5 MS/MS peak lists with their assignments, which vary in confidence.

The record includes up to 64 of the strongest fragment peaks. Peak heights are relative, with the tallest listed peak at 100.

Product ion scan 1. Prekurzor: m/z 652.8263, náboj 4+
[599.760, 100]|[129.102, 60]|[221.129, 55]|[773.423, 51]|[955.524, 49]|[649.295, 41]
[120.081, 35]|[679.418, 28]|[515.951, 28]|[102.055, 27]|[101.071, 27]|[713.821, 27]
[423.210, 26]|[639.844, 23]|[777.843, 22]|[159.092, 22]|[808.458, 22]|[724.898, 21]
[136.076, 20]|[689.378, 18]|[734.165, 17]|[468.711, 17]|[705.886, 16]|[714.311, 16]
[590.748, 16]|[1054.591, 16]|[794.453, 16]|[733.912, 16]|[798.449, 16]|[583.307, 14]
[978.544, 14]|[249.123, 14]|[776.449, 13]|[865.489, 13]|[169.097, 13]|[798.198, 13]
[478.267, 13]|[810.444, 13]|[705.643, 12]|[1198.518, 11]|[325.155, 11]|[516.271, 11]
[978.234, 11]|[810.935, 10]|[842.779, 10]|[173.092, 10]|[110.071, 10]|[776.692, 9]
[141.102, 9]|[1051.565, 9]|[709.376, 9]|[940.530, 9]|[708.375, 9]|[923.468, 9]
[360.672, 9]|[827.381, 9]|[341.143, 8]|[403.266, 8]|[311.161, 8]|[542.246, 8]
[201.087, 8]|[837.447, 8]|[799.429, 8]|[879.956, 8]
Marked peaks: y3 +QKK = 403.266; y5 +YI = 679.418; y6 +E = 808.458; y7 +F = 955.524; y7^2+ = 478.267; y8 +V = 1054.591; y11^2+ +VEQ = 705.886; b3 +ERH = 423.210; b5^2+ +PE = 325.155; b6^2+ +A = 360.672; b8^2+ +TD = 468.711; b9^2+ +F = 542.246; b10 +D = 1198.518; b10^2+ = 599.760; b12^2+ +VE = 713.821; b13^2+ +Q = 777.843; b14^2+ +V = 827.381; y1-H2O = 129.102; b10-H2O^2+ = 590.748; a1 = 102.055; int AT = 173.092; int EA = 201.087; imm Q = 101.071; imm H = 110.071; imm F = 120.081; imm Y = 136.076
Possible sequences: {"ERHPEATDFDVEQVFEYIQKK": "99%"}

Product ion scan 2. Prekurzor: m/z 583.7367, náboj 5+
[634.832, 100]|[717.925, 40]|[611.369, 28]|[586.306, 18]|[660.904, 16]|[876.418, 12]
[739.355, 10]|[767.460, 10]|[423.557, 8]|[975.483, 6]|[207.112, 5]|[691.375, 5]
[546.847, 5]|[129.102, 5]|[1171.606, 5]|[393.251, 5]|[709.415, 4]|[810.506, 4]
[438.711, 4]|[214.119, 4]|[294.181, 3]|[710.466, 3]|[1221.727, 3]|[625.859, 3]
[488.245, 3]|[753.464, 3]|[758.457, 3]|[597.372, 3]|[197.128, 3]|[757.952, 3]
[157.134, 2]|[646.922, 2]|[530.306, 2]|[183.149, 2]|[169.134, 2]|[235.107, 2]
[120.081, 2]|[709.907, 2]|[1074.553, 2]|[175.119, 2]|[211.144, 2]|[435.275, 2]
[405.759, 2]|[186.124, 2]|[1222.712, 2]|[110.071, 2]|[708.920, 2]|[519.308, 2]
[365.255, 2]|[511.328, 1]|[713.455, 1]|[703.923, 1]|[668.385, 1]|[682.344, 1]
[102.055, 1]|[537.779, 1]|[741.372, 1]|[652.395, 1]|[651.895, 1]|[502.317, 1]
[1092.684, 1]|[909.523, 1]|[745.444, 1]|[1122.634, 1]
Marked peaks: y1 +R = 175.119; y7 = 739.355; y8 +H = 876.418; y8^2+ = 438.711; y9 +V = 975.483; y9^2+ = 488.245; y10 +V = 1074.553; y10^2+ = 537.779; y11 +P = 1171.606; y11^2+ = 586.306; y12^2+ +P = 634.832; y12^3+ = 423.557; y13^2+ +L = 691.375; b6 = 710.466; b9^2+ +PLT = 511.328; b10 +A = 1092.684; b10^2+ = 546.847; b11 +E = 1221.727; b11^2+ = 611.369; b12^2+ +V = 660.904; b13^2+ +N = 717.925; b14^2+ +V = 767.460; b12-H2O^2+ = 651.895; b12-NH3^2+ = 652.395; b13-H2O^2+ = 708.920; b13-NH3^2+ = 709.415; b14-H2O^2+ = 758.457; a2 = 157.134; int PV-CO = 169.134; int PL-CO = 183.149; int VN-CO = 186.124; int PV = 197.128; int PL = 211.144; int VN = 214.119; int PPV = 294.181; int PPVV = 393.251; int PPVVH = 530.306; imm E = 102.055; imm H = 110.071; imm F = 120.081
Possible sequences: {"ALKQLRPLTAEVNVLPPVVHGSAMFAR": "99%"}

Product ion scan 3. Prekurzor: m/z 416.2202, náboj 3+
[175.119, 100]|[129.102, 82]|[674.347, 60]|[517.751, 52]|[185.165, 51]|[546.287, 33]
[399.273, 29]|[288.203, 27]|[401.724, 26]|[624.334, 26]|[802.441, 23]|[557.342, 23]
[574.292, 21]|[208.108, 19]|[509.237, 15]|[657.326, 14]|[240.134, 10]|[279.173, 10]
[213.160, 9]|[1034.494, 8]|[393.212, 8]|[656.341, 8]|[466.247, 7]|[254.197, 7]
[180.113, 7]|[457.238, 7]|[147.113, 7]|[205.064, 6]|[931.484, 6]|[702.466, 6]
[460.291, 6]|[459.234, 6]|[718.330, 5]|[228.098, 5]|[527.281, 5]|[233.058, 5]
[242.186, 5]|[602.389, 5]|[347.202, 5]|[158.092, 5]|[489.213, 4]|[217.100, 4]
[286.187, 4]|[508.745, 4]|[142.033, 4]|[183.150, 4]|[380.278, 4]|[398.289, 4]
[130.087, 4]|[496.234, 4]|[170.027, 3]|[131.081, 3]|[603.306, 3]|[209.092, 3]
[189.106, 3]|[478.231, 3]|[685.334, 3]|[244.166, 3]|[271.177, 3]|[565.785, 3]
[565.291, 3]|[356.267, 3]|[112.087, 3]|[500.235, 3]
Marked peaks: y1 +R = 175.119; y2 +L = 288.203; y4 +EE = 546.287; y5 +Q = 674.347; y6 +K = 802.441; y6^2+ = 401.724; y7 +E = 931.484; y7^2+ = 466.247; y8 +C = 1034.494; y8^2+ = 517.751; y9^2+ +I = 574.292; b2 +VI = 213.160; y1-NH3 = 158.092; y2-NH3 = 271.177; y5-H2O = 656.341; y5-NH3 = 657.326; y6-NH3^2+ = 393.212; y7-H2O^2+ = 457.238; y8-H2O^2+ = 508.745; y8-NH3^2+ = 509.237; y9-H2O^2+ = 565.291; y9-NH3^2+ = 565.785; a2 = 185.165; int IC-CO = 189.106; int CE-CO = 205.064; int IC = 217.100; int CE = 233.058; int CEKQ = 489.213; int QEEL = 500.235; imm R-NH3 = 112.087
Possible sequences: {"VICEKQEELR": "50%", "VLCEKQEELR": "50%"}

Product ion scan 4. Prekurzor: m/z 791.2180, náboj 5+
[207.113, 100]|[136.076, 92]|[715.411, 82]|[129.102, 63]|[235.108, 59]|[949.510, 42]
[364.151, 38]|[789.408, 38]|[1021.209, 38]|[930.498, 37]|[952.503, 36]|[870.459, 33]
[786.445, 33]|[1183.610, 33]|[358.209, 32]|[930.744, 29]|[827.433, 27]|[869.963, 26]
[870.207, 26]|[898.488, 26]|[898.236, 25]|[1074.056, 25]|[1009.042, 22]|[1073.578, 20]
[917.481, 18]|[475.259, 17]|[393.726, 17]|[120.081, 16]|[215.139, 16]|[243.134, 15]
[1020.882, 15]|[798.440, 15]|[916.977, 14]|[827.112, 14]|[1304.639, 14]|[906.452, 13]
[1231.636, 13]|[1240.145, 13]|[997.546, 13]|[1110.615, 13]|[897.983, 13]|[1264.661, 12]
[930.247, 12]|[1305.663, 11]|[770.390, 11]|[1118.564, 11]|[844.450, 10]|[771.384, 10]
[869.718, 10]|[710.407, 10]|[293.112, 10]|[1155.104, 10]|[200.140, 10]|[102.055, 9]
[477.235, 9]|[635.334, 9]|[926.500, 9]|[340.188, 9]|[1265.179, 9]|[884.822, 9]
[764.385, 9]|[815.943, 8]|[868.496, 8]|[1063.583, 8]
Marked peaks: y6 = 715.411; y6^2+ = 358.209; y7 +A = 786.445; y7^2+ = 393.726; y8 +Y = 949.510; y8^2+ = 475.259; y16^2+ = 916.977; y17^2+ +A = 952.503; y17^3+ = 635.334; y18^2+ +I = 1009.042; y19^2+ +E = 1073.578; y20^2+ +Y = 1155.104; y20^3+ = 770.390; y21^2+ +G = 1183.610; y21^3+ = 789.408; y22^2+ +I = 1240.145; y22^3+ = 827.112; y27^3+ = 1020.882; y28^3+ +K = 1063.583; b2 +AY = 235.108; b3 +E = 364.151; b4 +L = 477.235; b10 = 1118.564; b11 +L = 1231.636; a2 = 207.113; int AK = 200.140; int EL-CO = 215.139; int EL = 243.134; int YE = 293.112; int PEL = 340.188; imm E = 102.055; imm Y = 136.076; y16^2+ 13C = 917.481; y27^3+ 13C = 1021.209
Possible sequences: {"AYELCLAKPELLEIGYEIAGDRIEEAIYAPSKVER": "99%"}

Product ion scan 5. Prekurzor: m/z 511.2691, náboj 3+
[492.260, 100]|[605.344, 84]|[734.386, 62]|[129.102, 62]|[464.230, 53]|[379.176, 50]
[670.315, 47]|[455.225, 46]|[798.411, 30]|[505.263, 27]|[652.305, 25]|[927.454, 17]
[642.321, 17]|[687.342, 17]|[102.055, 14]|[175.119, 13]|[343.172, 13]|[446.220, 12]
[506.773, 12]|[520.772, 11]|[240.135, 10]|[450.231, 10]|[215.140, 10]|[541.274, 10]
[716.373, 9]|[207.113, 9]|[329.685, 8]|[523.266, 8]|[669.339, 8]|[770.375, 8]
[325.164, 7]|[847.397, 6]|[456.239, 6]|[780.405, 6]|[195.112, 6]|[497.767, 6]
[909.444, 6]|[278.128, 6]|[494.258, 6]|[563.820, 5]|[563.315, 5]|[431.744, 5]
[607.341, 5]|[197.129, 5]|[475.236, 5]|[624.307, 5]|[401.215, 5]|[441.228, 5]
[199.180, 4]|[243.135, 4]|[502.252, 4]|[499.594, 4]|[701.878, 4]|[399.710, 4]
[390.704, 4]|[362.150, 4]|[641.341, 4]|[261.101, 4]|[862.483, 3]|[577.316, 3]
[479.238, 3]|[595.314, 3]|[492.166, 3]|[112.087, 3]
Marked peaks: y1 +R = 175.119; y2 +C = 278.128; y3 +T = 379.176; y4 +L = 492.260; y5 +I = 605.344; y6 +E = 734.386; y7 +K = 862.483; y7^2+ = 431.744; y10^2+ +PTE = 595.314; y12^2+ +GR = 701.878; b3 +EGR = 343.172; b5 +PT = 541.274; b6 +E = 670.315; b7 +K = 798.411; b7^2+ = 399.710; b8 +E = 927.454; b8^2+ = 464.230; b9^2+ +I = 520.772; b10^2+ +L = 577.316; y2-NH3 = 261.101; y3-NH3 = 362.150; y4-NH3 = 475.236; y6-H2O = 716.373; b3-H2O = 325.164; b5-H2O = 523.266; b6-H2O = 652.305; b7-H2O = 780.405; b7-H2O^2+ = 390.704; b8-H2O = 909.444; b8-H2O^2+ = 455.225; a1 = 102.055; a6 = 642.321; parent-H2O^3+ = 505.263; int LT-H2O = 197.129; int LT = 215.140; int EI = 243.135; imm R-NH3 = 112.087
Possible sequences: {"EGRPTEKEILTCR": "99%"}

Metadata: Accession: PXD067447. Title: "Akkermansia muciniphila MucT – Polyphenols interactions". Origin (species): Akkermansia muciniphila ATCC BAA-835. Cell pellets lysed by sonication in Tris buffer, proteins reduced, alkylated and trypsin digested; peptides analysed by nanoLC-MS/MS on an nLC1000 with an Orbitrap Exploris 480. Proteins were proteolysed with trypsin. The instrument was Orbitrap Exploris 480, and the fragmentation method was HCD.